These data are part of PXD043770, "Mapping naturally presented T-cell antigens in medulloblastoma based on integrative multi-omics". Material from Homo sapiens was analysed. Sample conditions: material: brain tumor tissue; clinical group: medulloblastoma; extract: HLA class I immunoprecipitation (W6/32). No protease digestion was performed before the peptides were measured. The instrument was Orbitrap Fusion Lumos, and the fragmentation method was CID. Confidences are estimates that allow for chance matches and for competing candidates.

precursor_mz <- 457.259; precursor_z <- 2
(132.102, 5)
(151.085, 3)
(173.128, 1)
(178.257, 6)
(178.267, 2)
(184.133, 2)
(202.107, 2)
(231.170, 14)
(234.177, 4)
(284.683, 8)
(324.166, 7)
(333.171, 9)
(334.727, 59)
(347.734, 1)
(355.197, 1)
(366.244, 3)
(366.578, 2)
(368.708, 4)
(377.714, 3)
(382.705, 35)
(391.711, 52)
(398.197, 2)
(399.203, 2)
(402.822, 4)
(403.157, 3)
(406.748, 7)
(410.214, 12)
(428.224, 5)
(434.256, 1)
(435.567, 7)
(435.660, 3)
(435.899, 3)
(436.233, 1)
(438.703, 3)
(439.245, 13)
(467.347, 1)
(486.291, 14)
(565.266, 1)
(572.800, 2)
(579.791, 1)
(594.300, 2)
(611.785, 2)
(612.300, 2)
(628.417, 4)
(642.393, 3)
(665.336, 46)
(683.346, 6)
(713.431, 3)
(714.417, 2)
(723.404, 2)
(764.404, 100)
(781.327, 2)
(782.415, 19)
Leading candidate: EAARPSAVL
Certainty: 99%
Other possibilities: -
Bonds covered: 5 of 8 | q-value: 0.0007 | From protein: Cytoplasmic tRNA 2-thiolation protein 1 (CTU1, Q7Z7A3) | Residues: 256-264 | Measured neutral mass: 912.503 Da
Fragment ions: y1 +L = 132.102, y2 +V = 231.170, y5 +PSA = 486.291, y6 +R = 642.393, y7 +A = 713.431, b4 = 428.224, b7 +PSA = 683.346, b8 +V = 782.415, b8++ = 391.711, b4-H2O = 410.214, b6-H2O = 594.300, b7-H2O = 665.336, b7-H2O++ = 333.171, b8-H2O = 764.404, b8-H2O++ = 382.705, int(PSAV) = 355.197